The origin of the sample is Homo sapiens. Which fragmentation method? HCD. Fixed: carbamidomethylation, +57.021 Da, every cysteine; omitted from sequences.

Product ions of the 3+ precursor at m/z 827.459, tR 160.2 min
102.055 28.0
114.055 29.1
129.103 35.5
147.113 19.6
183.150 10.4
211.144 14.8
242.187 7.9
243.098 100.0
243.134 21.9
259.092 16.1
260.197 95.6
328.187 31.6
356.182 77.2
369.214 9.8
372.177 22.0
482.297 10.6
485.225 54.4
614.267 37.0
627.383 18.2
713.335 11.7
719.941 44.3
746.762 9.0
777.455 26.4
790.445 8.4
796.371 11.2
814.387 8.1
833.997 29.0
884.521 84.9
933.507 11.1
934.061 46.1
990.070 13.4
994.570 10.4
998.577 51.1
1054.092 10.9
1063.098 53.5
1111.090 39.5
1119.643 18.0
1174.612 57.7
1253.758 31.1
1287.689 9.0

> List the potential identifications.
[Acetyl]-AELEEVTLDGKPLQALRVTDLK - 0.99

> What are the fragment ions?
102.055: imm(E); 114.055: b1; 129.103: y1-18; 147.113: y1; 183.150: PL-28 internal; 211.144: PL internal; 242.187: y2-18; 243.098: b2; 243.134: EL internal; 259.092: EE internal; 260.197: y2; 328.187: a3; 356.182: b3; 372.177: ELE internal; 485.225: b4; 614.267: b5; 627.383: y11(2+); 713.335: b6; 719.941: y13(2+); 746.762: y20(3+); 777.455: y14(2+); 796.371: b7-18; 814.387: b7; 833.997: y15(2+); 884.521: y16(2+); 934.061: y17(2+); 990.070: y18-17(2+); 998.577: y18(2+); 1054.092: y19-18(2+); 1063.098: y19(2+); 1111.090: b20(2+); 1119.643: y20(2+); 1253.758: y11